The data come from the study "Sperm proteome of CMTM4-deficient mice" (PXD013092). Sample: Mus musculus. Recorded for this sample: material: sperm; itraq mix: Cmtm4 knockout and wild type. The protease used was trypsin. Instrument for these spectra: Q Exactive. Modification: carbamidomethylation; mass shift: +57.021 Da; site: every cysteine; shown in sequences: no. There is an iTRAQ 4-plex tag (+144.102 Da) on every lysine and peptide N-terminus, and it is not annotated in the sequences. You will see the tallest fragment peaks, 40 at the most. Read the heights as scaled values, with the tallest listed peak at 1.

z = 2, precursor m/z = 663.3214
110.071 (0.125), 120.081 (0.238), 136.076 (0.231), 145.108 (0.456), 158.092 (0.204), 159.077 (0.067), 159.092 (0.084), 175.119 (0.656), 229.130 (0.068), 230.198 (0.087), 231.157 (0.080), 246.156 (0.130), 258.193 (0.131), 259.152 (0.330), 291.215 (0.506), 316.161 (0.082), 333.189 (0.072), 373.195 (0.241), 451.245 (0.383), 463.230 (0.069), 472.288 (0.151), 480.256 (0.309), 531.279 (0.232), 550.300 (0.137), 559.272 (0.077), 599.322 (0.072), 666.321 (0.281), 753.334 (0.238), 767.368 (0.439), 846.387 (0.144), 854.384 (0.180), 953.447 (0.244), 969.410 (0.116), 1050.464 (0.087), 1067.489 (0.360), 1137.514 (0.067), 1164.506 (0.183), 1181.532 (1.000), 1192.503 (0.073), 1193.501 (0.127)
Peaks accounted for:
120.081: imm(F)
145.108: whole tag
158.092: y1-NH3
159.077: TG internal
159.092: imm(W)
175.119: y1
229.130: y2-NH3
231.157: a1
246.156: y2
259.152: b1
316.161: y3-NH3
333.189: y3
373.195: b2
463.230: y4-NH3
480.256: y4
531.279: a3
559.272: b3
666.321: y6
767.368: y7
846.387: b6
953.447: y8
1050.464: y9-NH3
1067.489: y9
Suggested sequence: NNWTGEFSAR
Certainty: 99%
Modified residues: only the fixed ones; Theoretical neutral mass: 1324.6282 Da; Error: +0.0 ppm; Bonds covered: 8 of 9; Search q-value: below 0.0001; Organism: Mus musculus; Observed mass: 1324.628 Da; Order not fixed by the main ion series: G5-E6